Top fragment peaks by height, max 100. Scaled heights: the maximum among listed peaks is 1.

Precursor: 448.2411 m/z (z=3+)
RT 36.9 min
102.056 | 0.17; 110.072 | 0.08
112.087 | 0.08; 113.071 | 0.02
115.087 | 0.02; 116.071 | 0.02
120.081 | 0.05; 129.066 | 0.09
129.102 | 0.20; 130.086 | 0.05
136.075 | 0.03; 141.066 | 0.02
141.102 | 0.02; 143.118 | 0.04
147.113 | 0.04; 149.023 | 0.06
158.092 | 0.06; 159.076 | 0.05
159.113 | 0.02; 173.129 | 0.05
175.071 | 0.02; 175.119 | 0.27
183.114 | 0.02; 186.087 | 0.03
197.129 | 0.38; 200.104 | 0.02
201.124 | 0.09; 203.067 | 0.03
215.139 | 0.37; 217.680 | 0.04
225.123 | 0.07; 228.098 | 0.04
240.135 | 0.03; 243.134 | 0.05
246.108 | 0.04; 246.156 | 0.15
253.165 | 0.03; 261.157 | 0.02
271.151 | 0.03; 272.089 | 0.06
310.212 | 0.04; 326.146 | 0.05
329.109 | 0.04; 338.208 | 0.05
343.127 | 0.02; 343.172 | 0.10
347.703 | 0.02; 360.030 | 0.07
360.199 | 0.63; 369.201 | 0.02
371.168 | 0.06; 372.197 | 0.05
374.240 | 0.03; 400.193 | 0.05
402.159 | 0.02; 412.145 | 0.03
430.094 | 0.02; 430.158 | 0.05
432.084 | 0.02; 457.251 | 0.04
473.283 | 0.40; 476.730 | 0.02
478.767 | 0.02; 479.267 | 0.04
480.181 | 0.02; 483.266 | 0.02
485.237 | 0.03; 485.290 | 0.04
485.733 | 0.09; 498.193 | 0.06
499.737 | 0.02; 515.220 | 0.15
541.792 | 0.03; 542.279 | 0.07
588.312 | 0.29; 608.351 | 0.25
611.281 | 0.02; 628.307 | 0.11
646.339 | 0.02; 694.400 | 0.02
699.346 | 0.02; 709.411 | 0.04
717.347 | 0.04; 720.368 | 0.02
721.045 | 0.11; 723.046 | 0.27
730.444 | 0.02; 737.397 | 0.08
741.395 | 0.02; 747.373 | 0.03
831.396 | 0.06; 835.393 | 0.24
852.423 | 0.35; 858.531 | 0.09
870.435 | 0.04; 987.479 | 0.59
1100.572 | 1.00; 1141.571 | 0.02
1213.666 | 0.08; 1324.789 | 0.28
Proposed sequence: EIIRNEDINAR (prob. 99%)
PTMs: none
Elemental formula: C55H95N19O20
Calculated monoisotopic mass: 1341.7001 Da
Intensity explained: 54%
Protein: Ras-specific guanine nucleotide-releasing factor 1 (RASGRF1, Q13972)
Location: 1096-1106
Protein's organism: Homo sapiens
Labelled peaks:
102.056	a1
112.087	Imm-R-17
158.092	y1-17
175.119	y1
186.087	internal NA
215.139	a2
225.123	b2-18
243.134	b2
246.156	y2
271.151	internal RN
338.208	b3-18
343.172	y3-17
360.199	y3
369.201	b6-18^2
400.193	internal RNE
473.283	y4
485.733	y8-17^2
515.220	internal RNED
541.792	y9-18^2
542.279	y9-17^2
588.312	y5
608.351	b5-18
699.346	y6-18
717.347	y6
737.397	b6-18
831.396	y7
852.423	b7-18
870.435	b7
1100.572	y9
1213.666	y10

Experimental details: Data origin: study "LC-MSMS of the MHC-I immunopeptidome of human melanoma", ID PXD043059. Organism: Homo sapiens. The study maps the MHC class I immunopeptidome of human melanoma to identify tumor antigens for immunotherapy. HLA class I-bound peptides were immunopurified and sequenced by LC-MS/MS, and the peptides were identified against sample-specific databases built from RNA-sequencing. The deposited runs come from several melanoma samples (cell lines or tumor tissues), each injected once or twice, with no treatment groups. Sample conditions: extract: MHC class I immunoprecipitated peptides. The experiment did not involve protease digestion of the sample. The mass spectrometer used for acquisition was orbitrap.